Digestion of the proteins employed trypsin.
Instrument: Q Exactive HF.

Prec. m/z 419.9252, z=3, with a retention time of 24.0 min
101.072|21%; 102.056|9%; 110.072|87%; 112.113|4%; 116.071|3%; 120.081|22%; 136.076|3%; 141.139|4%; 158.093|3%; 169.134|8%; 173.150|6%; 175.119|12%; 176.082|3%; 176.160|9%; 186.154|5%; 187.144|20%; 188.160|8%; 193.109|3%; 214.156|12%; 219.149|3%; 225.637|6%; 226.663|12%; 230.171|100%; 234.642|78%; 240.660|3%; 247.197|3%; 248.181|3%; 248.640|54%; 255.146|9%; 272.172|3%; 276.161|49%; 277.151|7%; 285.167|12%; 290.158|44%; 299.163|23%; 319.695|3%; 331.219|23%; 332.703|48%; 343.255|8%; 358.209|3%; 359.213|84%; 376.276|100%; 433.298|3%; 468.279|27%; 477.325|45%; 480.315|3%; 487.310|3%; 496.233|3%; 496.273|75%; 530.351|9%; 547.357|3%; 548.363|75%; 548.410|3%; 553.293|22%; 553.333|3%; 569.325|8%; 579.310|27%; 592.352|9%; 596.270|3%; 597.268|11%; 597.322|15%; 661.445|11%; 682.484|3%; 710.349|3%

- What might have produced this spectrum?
  (+229.16)-EHTIATK(+229.16) (confidence 99%)

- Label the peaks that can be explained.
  {"Imm-E": 102.056, "Imm-H": 110.072, "whole tag": 230.171, "b2++": 248.640, "b3-H2O++": 290.158, "b3++": 299.163, "a1+": 331.219, "b1+": 359.213, "y1+": 376.276, "a2+": 468.279, "y2+": 477.325, "b2+": 496.273, "y3-H2O+": 530.351, "y3+": 548.363, "a3+": 569.325, "b3-H2O+": 579.310, "b3+": 597.322, "y4+": 661.445}

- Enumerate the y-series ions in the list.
  y1, y2, y3 and y4.

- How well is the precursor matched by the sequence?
  The error is +3.4 ppm, given a calculated m/z of 419.9238.

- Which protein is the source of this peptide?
  Brefeldin A-inhibited guanine nucleotide-exchange protein 2 (Arfgef2, A2A5R2), residues 841 to 847.

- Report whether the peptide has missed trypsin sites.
  No missed cleavages.